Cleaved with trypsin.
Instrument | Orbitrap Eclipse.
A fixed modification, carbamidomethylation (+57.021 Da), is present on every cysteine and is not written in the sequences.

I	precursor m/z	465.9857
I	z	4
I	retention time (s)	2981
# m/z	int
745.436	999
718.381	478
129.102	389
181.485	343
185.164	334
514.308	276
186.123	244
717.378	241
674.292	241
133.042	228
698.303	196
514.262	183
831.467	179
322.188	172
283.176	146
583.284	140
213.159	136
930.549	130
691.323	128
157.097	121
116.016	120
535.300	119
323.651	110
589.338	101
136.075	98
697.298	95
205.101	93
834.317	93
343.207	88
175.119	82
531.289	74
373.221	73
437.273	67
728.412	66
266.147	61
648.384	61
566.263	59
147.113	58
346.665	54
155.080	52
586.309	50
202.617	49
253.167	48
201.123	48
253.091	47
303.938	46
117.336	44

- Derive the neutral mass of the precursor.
  1859.914 Da, where the mass equals 4 times (m/z − 1.00728).

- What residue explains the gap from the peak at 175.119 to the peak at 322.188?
  The difference is 147.069, which corresponds to phenylalanine (F), residue mass 147.068.

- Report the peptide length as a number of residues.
  The peptide is 15 residues long.

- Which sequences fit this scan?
  IREDCCPGKPLNVFR
Chance of being right: 99%

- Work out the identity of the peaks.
  - 133.042: Imm-C(cam)
- 175.119: y1
- 202.617: y3-NH3 2+
- 253.167: b2-NH3
- 283.176: internal PGK
- 322.188: y2
- 343.207: y9 3+
- 373.221: y6 2+
- 437.273: y7 2+
- 514.262: b4
- 514.308: y9 2+
- 535.300: y4
- 583.284: y14 3+
- 648.384: y5
- 674.292: b5
- 728.412: y6-NH3
- 745.436: y6
- 834.317: b6
- 930.549: y8

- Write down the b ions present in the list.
  b4, b5 and b6.

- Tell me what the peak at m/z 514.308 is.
  m/z 514.308 is y9 2+: the last 9 residues (PGKPLNVFR), charge 2+.